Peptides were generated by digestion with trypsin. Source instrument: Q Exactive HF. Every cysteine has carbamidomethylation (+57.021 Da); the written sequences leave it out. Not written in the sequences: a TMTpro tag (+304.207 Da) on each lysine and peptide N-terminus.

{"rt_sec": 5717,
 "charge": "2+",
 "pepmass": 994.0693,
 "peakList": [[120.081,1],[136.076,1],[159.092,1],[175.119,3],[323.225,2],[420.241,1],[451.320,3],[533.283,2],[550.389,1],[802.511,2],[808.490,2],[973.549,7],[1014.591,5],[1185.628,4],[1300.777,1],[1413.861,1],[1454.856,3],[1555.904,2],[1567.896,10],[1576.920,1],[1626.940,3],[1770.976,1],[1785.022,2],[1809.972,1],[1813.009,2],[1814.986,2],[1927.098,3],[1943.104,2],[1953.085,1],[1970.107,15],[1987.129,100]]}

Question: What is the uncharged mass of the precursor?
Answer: Taking the proton mass 1.00728 off the m/z and then multiplying by 2 gives 1986.124 Da.

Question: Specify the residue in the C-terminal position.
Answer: Residue: arginine (R).

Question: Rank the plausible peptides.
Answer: DLLRPDVVLETAWR
Assignment confidence: 0.99

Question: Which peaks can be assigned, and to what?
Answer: Imm-W (159.092), y1 (175.119), b1 (420.241), y4 (533.283), b4 (802.511), y8 (973.549), b6 (1014.591), y10 (1185.628), b10 (1454.856), b11 (1555.904), y13 (1567.896), b12 (1626.940), a13 (1785.022), b13 (1813.009), precursor (1987.129)

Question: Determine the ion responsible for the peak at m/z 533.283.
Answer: m/z 533.283 is labelled y4, which refers to the last 4 residues (TAWR), charge 1+.

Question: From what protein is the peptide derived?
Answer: Clathrin heavy chain 1 (Cltc, P11442), residues 1575 to 1588.

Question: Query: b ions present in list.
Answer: b1, b4, b6, b10, b11, b12 and b13.

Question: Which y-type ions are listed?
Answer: y1, y4, y8, y10 and y13.